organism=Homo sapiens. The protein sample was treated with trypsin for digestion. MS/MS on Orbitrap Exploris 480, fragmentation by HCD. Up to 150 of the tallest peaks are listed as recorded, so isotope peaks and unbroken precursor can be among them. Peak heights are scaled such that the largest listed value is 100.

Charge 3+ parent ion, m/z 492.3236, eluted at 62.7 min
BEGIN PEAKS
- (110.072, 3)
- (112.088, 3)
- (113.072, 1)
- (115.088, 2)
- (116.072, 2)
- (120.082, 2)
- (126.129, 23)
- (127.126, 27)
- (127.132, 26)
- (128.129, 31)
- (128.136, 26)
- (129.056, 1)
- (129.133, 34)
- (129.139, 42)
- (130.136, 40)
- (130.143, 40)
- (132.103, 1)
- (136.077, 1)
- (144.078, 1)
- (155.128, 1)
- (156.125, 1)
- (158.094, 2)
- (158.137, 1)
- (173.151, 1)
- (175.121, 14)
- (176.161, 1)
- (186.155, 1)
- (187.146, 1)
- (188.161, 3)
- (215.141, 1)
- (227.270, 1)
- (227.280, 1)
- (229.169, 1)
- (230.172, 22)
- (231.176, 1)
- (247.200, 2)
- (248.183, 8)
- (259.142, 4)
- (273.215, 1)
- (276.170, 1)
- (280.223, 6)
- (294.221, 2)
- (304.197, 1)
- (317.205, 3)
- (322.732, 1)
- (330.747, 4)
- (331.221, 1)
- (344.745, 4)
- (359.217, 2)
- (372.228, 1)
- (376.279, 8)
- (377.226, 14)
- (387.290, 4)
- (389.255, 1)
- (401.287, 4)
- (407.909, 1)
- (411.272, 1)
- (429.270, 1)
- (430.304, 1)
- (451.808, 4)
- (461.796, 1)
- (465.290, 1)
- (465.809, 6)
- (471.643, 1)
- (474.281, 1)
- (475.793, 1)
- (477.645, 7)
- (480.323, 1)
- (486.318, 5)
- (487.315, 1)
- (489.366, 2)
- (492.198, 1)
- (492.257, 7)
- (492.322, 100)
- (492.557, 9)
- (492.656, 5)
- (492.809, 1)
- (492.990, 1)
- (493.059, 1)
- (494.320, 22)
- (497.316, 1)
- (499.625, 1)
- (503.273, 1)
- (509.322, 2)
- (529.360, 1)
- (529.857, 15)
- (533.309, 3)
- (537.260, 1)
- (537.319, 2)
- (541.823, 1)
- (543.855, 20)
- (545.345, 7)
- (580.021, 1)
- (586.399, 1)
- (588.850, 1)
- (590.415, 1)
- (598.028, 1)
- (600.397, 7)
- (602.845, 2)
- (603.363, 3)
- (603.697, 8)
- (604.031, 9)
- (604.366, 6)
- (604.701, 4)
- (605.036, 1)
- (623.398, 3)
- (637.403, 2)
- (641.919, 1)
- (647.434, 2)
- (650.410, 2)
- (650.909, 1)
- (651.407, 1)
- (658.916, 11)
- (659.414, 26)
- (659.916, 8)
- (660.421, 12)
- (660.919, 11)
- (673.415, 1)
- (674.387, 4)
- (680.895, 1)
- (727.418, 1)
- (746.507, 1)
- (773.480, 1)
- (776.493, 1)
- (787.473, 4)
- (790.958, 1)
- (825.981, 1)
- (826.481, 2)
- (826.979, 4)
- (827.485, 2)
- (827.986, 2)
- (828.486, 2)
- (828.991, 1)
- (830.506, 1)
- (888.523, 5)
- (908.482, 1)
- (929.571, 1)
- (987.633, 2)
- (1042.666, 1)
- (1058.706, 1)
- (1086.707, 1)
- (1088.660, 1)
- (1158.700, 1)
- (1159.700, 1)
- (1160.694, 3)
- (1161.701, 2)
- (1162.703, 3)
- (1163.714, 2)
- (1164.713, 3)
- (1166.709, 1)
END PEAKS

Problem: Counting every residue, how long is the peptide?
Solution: Its length is 9 residues.

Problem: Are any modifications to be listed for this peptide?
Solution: Yes: a TMT 6/10/11-plex tag on the N-terminus and a TMT 6/10/11-plex tag on K1.

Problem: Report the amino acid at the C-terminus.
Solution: Arginine, symbol R.

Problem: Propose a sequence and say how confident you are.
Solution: (tmt)-K(tmt)TLEGVITR, probability 0.99

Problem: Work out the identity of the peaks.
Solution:
R-NH3 immonium	112.088
reporter ion	126.129
reporter ion	127.126
reporter ion	127.132
reporter ion	128.129
reporter ion	128.136
reporter ion	129.133
reporter ion	129.139
reporter ion	130.136
reporter ion	130.143
y1-NH3	158.094
y1	175.121
cleaved tag	230.172
cleaved tag+i	231.176
y2-NH3	259.142
y2	276.170
b1²⁺	294.221
b2²⁺	344.745
y3-NH3	372.228
y3	389.255
b3²⁺	401.287
b4²⁺	465.809
precursor-H2O³⁺	486.318
precursor³⁺	492.322
precursor³⁺+i	492.656
precursor³⁺+2i	492.990
b5²⁺	494.320
b6²⁺	543.855
y5	545.345
b7²⁺	600.397
b8-H2O²⁺	641.919
y6	674.387
y7	787.473
y8	888.523
b5	987.633
a6	1058.706
b6	1086.707